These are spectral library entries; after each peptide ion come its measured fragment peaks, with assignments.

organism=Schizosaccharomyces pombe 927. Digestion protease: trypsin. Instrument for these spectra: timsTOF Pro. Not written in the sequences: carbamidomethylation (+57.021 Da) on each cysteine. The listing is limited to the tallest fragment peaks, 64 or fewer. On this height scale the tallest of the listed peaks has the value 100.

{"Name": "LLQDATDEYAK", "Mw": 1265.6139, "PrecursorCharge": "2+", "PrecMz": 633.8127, "peakList": {"199.19": 3,"227.17": [4, "b2"],"244.09": [3, "int QD"],"270.11": 4,"298.10": 4,"299.09": 3,"315.14": 5,"327.24": [3, "a3"],"356.24": 3,"372.16": 3,"374.14": 5,"399.14": 5,"399.19": [3, "y7²⁺"],"403.15": [3, "int DATD"],"428.22": [3, "int LQDA"],"444.21": 3,"470.26": [3, "b4"],"471.26": 4,"494.70": 4,"502.72": 5,"510.26": [12, "y4"],"511.72": [18, "y9-H2O²⁺"],"516.23": 4,"520.73": [56, "y9²⁺"],"526.74": 3,"528.28": 3,"530.79": 6,"532.00": 3,"532.19": 7,"539.29": 4,"541.30": [6, "b5"],"577.28": [6, "y10²⁺"],"593.31": 5,"594.02": 5,"610.08": 5,"611.81": 3,"616.62": 5,"621.31": 8,"625.28": [7, "y5"],"625.31": [12, "prec-NH3²⁺"],"626.29": 10,"626.35": 3,"628.95": 3,"643.22": 3,"644.22": 4,"650.24": 4,"695.26": 6,"726.34": [25, "y6"],"788.27": 3,"797.37": [14, "y7"],"816.44": 3,"820.44": 5,"833.26": 3,"836.44": 4,"887.43": 3,"894.34": 4,"912.39": [26, "y8"],"912.42": 7,"1023.43": [9, "y9-NH3"],"1040.45": [21, "y9"],"1040.55": 3,"1041.45": [24, "y9 iso1"],"1155.58": 3,"1266.62": [100, "prec"]}}
Reliability: 0.99

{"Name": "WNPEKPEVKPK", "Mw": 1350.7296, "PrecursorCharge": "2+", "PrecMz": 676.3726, "peakList": {"226.11": 16,"228.17": 7,"239.08": 9,"244.16": [6, "y2"],"284.10": [29, "b2-NH3"],"301.13": [16, "b2"],"326.17": 10,"355.20": [54, "int PEK"],"373.27": 12,"376.16": 8,"381.17": 7,"413.26": [17, "y7²⁺"],"437.40": 9,"450.70": 10,"454.27": [16, "int KPEV"],"462.26": 13,"464.76": 7,"482.78": 7,"492.69": 9,"500.71": 10,"508.31": 9,"517.81": [10, "y9-NH3²⁺"],"526.31": [37, "y9²⁺"],"527.22": [7, "b4"],"527.24": 7,"535.29": 8,"546.67": 7,"572.30": 12,"575.82": 7,"581.30": 8,"582.73": 6,"583.33": [7, "y10²⁺"],"593.65": 8,"593.81": 6,"594.30": [8, "b10-H2O²⁺"],"599.29": 6,"599.59": 9,"600.35": 11,"603.83": 14,"610.30": 7,"638.29": [8, "b5-NH3"],"655.82": 10,"667.86": [7, "prec-NH3²⁺"],"680.35": [13, "int PEKPEV"],"680.42": 10,"697.42": [42, "y6"],"699.38": 9,"711.40": 12,"716.42": 9,"751.31": 7,"806.48": 8,"808.46": 35,"808.48": [10, "y7-NH3"],"826.52": 20,"833.44": 7,"888.53": 8,"946.42": 7,"954.58": [11, "y8"],"980.49": [9, "b8"],"1051.61": [29, "y9"],"1052.62": 39,"1108.56": [9, "b9"],"1117.54": 6,"1351.73": [100, "prec"]}}
Reliability: 0.99

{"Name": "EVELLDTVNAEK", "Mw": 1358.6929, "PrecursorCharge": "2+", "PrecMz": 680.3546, "peakList": {"201.12": [3, "a2"],"211.11": [4, "b2-H2O"],"243.13": 4,"243.14": 3,"298.14": 4,"338.21": 3,"340.15": [21, "b3-H2O"],"347.19": [5, "y3"],"347.20": 7,"358.16": [22, "b3"],"425.24": 6,"426.22": 3,"443.22": [4, "y4-H2O"],"444.20": [13, "y4-NH3"],"449.24": 4,"453.23": [13, "b4-H2O"],"461.23": [20, "y4"],"471.23": 3,"471.24": [9, "b4"],"484.21": 3,"501.23": 4,"515.23": 5,"555.28": 4,"556.61": 3,"560.30": [20, "y5"],"568.25": 4,"572.29": 5,"584.33": [4, "b5"],"596.30": 6,"613.23": 3,"614.31": 8,"615.34": 3,"630.27": 4,"641.33": 3,"653.35": 4,"661.35": [34, "y6"],"671.37": 3,"673.40": 3,"677.24": 5,"709.34": 3,"726.34": 3,"730.37": 5,"743.36": 4,"758.36": [7, "y7-H2O"],"765.38": 5,"776.38": [96, "y7"],"782.39": [3, "b7-H2O"],"798.47": 4,"800.42": 3,"812.37": 3,"817.41": 3,"856.43": 6,"861.46": 7,"871.44": 6,"889.46": [100, "y8"],"931.49": 3,"993.46": 4,"1002.54": [40, "y9"],"1070.52": 3,"1113.57": [6, "y10-H2O"],"1131.59": [23, "y10"],"1144.59": 3,"1568.73": 3,"1650.77": 7}}
Reliability: 0.99